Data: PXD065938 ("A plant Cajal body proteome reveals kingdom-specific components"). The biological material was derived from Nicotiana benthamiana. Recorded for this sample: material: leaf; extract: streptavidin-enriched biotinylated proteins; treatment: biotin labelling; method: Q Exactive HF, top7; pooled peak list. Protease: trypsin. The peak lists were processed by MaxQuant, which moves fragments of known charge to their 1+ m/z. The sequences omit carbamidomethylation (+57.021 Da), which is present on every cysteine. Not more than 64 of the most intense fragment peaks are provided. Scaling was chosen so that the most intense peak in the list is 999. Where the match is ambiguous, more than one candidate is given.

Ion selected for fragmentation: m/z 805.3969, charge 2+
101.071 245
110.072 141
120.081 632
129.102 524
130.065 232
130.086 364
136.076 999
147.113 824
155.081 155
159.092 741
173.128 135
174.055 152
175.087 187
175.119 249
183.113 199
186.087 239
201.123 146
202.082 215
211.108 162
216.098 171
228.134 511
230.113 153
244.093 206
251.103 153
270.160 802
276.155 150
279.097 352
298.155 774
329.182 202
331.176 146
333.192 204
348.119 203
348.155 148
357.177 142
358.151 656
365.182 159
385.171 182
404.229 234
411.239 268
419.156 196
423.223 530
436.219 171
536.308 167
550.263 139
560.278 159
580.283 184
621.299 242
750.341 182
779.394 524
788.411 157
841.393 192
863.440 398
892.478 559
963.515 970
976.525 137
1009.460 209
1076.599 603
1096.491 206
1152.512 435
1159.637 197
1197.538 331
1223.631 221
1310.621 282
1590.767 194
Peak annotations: 147.113 (y1) | 276.155 (y2) | 423.223 (y3) | 536.308 (y4) | 779.394 (y6) | 892.478 (y7) | 963.515 (y8) | 1076.599 (y9) | 1223.631 (y10) | 202.082 (b2) | 129.102 (y1-18) | 130.086 (y1-17) | 1159.637 (y10-64) | 357.177 (internal INE) | 101.071 (immonium Q) | 120.081 (immonium F)
Likeliest peptide: SNGQM[Oxidation]LAINEIFEK
Certainty: confident
Not ruled out: none
Modifications: oxidation on M5
Precursor error: -1.6 ppm
Bonds covered: 10 of 13
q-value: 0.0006
Neutral mass: 1608.779 Da